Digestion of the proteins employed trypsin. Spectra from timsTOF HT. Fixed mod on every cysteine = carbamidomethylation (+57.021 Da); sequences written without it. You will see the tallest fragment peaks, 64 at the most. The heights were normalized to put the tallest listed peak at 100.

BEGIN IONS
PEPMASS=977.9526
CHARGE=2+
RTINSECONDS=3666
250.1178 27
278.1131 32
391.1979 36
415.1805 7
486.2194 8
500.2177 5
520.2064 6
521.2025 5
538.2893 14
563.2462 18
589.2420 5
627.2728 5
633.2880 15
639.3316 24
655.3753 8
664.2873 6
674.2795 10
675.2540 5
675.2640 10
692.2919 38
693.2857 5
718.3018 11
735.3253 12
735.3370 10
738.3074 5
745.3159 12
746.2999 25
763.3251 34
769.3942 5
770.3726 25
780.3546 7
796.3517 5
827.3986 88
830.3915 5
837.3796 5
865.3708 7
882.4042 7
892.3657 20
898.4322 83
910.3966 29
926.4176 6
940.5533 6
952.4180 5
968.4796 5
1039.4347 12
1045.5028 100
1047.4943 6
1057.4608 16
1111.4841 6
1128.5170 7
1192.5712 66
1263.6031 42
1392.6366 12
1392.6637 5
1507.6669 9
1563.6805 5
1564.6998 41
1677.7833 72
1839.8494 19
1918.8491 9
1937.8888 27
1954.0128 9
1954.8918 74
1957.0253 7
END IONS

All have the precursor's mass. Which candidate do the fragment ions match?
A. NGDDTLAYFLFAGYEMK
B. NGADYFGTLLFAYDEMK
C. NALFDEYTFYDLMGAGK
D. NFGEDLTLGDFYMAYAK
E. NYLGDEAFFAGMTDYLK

Choose E, NYLGDEAFFAGMTDYLK. Compare the matched b and y ions: 1 for A, 1 for B, 1 for C, 1 for D and 19 for E.

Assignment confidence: very strong
Annotation: 250.1178 a2, 278.1131 b2, 391.1979 b3, 415.1805 internal LGDE, 538.2893 y4, 563.2462 b5, 639.3316 y5, 674.2795 b6-H2O, 675.2640 b6-NH3, 692.2919 b6, 745.3159 b7-H2O, 746.2999 b7-NH3, 763.3251 b7, 770.3726 y6, 827.3986 y7, 830.3915 y15-H2O++, 882.4042 a8, 898.4322 y8, 910.3966 b8, 1045.5028 y9, 1057.4608 b9, 1111.4841 b10-NH3, 1192.5712 y10, 1263.6031 y11, 1392.6637 y12, 1507.6669 y13, 1564.6998 y14, 1677.7833 y15, 1954.8918 prec